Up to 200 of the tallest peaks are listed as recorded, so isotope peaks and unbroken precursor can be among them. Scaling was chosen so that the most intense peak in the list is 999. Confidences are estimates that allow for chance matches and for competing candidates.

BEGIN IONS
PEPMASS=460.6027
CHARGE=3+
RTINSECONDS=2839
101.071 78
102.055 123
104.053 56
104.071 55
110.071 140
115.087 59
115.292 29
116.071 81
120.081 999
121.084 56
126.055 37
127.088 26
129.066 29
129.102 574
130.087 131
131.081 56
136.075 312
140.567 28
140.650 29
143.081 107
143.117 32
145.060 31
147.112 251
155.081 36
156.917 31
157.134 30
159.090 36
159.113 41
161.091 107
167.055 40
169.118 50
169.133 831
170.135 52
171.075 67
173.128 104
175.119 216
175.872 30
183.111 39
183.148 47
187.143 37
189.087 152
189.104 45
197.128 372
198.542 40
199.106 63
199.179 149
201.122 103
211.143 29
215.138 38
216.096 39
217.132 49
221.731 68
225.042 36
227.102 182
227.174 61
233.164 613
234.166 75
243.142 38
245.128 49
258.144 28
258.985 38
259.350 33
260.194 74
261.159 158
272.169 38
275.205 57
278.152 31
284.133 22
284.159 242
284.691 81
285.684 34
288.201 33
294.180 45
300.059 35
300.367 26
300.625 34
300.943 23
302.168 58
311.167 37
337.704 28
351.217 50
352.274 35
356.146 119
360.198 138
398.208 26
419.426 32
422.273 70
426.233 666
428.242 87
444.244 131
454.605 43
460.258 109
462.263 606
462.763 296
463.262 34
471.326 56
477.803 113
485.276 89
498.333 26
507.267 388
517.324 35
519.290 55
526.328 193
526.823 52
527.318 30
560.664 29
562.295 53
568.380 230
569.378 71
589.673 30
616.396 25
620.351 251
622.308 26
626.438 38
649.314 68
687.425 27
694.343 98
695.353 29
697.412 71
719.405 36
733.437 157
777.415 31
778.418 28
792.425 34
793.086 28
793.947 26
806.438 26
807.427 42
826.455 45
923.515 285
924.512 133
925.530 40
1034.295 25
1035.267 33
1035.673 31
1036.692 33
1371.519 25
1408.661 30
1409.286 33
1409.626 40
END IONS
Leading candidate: IFPVPEEPPVKK
Certainty: secure, 99%
Also possible: none
PTMs: none
Formula: C67H106N14O17
Monoisotopic mass: 1378.7860 Da
Mass error: +0.2 ppm
Explained intensity: 37%
Bond coverage: 8 of 11
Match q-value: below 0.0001
From protein: E3 SUMO-protein ligase ZBED1 (ZBED1, O96006)
Observed mass: 1378.786 Da
Residues whose order the peaks leave open: I1-F2, P3-V4, P9-V10
Peaks accounted for: 147.112 y1, 275.205 y2, 471.326 y4, 568.380 y5, 284.691 y5(2+), 697.412 y6, 826.455 y7, 923.515 y8, 462.263 y8(2+), 261.159 b2, 129.102 y1-H2O, 130.087 y1-NH3, 233.164 a2, 454.605 precursor-H2O(3+), 294.180 int PVP, 356.146 int PEE, 422.273 int PPVK, 649.314 int PVPEEP, 102.055 immonium E, 120.081 immonium F, 121.084 immonium F+i, 234.166 a2+i, 462.763 y8(2+)+i, 463.262 y8(2+)+2i, 569.378 y5+i, 924.512 y8+i
Looks chimeric with: STLLFGQR (2+, m/z 461.26): 175.119 y1, 189.087 b2, 302.168 b3, 360.198 y3, 507.267 y4, 620.351 y5

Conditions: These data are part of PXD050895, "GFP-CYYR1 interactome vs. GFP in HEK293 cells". Species of origin: Homo sapiens. Experimental condition: strain: HEK293; material: cell lysate; extract: GFP-Trap affinity pull-down. Digested with trypsin. Spectra from Q Exactive HF-X, fragmentation method HCD.